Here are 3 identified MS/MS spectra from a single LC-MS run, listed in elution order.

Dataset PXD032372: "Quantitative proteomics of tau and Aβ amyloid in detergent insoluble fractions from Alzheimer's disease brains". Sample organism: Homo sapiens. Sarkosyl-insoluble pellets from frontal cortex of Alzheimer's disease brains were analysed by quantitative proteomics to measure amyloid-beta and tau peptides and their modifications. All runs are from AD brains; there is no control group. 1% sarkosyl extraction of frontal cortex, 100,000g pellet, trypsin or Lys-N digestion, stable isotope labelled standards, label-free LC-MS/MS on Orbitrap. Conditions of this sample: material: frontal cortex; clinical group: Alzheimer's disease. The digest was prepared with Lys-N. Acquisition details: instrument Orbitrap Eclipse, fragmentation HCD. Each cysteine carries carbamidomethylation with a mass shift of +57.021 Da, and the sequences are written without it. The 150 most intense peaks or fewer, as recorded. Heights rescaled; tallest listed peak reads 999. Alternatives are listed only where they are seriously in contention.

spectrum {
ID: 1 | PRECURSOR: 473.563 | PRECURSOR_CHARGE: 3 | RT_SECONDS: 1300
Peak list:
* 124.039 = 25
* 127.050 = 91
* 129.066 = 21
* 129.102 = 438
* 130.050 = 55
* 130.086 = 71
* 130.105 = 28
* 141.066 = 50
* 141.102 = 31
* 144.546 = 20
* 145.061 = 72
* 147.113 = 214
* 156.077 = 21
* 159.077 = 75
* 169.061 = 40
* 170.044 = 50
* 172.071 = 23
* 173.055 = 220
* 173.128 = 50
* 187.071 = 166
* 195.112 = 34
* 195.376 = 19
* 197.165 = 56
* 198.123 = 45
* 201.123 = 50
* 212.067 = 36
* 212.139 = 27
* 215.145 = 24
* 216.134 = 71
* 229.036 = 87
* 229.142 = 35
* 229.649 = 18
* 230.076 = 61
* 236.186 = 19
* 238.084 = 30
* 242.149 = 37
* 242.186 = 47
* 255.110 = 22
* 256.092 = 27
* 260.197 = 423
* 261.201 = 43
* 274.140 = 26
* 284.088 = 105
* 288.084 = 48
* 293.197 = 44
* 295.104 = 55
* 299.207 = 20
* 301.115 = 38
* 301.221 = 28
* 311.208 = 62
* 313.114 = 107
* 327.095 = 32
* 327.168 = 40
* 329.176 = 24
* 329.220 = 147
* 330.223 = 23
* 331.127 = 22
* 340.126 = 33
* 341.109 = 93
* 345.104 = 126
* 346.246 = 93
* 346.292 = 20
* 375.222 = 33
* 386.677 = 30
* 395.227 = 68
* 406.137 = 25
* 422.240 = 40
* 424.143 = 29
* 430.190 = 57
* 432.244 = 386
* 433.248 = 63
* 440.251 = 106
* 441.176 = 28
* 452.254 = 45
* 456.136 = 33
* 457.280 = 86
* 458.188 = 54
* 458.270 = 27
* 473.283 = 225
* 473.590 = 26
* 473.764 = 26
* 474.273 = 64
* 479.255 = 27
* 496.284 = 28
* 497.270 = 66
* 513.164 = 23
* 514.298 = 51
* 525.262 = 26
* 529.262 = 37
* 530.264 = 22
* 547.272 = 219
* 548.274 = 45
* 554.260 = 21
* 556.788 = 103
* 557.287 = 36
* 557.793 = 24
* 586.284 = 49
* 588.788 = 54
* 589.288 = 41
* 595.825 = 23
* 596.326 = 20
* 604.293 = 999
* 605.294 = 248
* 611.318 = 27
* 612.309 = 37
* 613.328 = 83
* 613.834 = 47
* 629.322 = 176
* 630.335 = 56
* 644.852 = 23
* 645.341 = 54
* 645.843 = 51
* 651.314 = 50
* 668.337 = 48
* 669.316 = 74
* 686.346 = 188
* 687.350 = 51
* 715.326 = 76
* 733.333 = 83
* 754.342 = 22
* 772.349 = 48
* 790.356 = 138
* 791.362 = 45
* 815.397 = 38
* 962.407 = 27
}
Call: KSIQGDGEGDGDLK
Estimated probability: 0.99
Annotation:
mz,ion
147.113,y1
260.197,y2
375.222,y3
432.244,y4
547.272,y5
274.140,y5^2+
604.293,y6
733.333,y7
790.356,y8
962.407,y10
216.134,b2
329.220,b3
457.280,b4
229.142,b4^2+
514.298,b5
629.322,b6
686.346,b7
815.397,b8
129.102,y1-H2O
130.086,y1-NH3
242.186,y2-H2O
529.262,y5-H2O
586.284,y6-H2O
715.326,y7-H2O
772.349,y8-H2O
386.677,y8-H2O^2+
198.123,b2-H2O
311.208,b3-H2O
440.251,b4-NH3
496.284,b5-H2O
497.270,b5-NH3
611.318,b6-H2O
668.337,b7-H2O
669.316,b7-NH3
301.221,a3
145.061,int GD-CO
159.077,int GE-CO
169.061,int GE-H2O
173.055,int GD
173.128,int SI-CO
187.071,int GE
201.123,int SI
230.076,int GDG
242.149,int IQ
288.084,int DGD
301.115,int QGD
345.104,int GDGD
130.105,y1-H2O 13C
261.201,y2 13C
330.223,b3 13C
433.248,y4 13C
530.264,y5-H2O 13C
548.274,y5 13C
605.294,y6 13C
687.350,b7 13C
791.362,y8 13C

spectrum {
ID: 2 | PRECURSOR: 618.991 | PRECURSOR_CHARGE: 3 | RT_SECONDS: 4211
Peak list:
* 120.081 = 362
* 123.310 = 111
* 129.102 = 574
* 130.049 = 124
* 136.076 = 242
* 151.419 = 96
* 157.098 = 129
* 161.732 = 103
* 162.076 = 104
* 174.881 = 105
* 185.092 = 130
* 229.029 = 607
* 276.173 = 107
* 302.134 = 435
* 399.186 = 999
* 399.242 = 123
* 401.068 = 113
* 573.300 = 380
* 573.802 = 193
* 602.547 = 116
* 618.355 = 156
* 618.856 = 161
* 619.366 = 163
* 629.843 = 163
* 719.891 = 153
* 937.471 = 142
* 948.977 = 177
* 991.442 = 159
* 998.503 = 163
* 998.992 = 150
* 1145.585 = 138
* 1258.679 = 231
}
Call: KRDPGVITYDLPTPPGE
Estimated probability: 0.90
Annotation:
mz,ion
302.134,y3
399.186,y4
1145.585,b10
573.300,b10^2+
1258.679,b11
629.843,b11^2+
130.049,y1-H2O
719.891,b13-H2O^2+
129.102,int GV-CO
157.098,int GV
136.076,imm. Y
573.802,b10^2+ 13C

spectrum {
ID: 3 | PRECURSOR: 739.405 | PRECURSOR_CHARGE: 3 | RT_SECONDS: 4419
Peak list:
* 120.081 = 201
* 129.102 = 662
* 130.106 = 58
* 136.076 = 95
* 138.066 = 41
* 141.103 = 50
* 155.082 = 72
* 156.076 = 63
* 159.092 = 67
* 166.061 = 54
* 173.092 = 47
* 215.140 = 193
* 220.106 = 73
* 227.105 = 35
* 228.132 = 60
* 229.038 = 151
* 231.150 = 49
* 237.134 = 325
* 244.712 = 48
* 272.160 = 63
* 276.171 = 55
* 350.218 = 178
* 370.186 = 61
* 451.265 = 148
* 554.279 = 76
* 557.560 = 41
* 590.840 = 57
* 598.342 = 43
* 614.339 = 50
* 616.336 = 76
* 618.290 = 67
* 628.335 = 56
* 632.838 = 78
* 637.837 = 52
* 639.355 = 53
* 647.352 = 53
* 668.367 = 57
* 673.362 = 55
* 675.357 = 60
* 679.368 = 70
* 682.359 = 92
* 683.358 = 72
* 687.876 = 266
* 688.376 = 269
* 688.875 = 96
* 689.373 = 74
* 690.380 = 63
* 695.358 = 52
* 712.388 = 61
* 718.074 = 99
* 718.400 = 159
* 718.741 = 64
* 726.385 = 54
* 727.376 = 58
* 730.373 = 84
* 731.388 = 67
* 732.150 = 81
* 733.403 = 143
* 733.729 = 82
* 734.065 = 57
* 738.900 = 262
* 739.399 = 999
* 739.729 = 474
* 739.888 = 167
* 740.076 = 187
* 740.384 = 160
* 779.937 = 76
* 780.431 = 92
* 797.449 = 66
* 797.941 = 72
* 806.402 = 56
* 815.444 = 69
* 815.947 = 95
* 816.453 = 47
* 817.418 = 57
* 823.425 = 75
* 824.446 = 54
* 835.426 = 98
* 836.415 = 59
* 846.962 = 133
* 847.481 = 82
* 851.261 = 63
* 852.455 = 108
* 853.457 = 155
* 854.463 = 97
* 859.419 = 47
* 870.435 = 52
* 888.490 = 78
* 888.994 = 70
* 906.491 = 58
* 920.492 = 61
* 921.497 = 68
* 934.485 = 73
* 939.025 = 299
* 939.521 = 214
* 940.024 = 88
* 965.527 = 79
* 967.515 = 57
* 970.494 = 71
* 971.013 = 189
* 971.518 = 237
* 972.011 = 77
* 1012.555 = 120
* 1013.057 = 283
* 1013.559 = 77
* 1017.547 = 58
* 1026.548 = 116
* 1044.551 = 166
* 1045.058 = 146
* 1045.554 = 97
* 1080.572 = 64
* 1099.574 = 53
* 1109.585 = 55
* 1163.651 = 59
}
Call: KFTM[Oxidation]VQVWPVRQVRPVTE
Estimated probability: 0.90
Annotation:
mz,ion
590.840,y10^2+
733.403,y12^2+
797.449,y13^2+
846.962,y14^2+
920.492,y15^2+
971.013,y16^2+
1044.551,y17^2+
276.171,b2
967.515,y8-NH3
1163.651,y10-NH3
675.357,y11-NH3^2+
888.490,y15-CH4SO^2+
1012.555,y17-CH4SO^2+
1026.548,b17-NH3^2+
739.399,precursor^3+
120.081,imm. F
159.092,imm. W
739.729,precursor^3+ 13C
888.994,y15-CH4SO^2+ 13C
971.518,y16^2+ 13C
1013.057,y17-CH4SO^2+ 13C
1013.559,y17-CH4SO^2+ 13C2
1045.058,y17^2+ 13C
1045.554,y17^2+ 13C2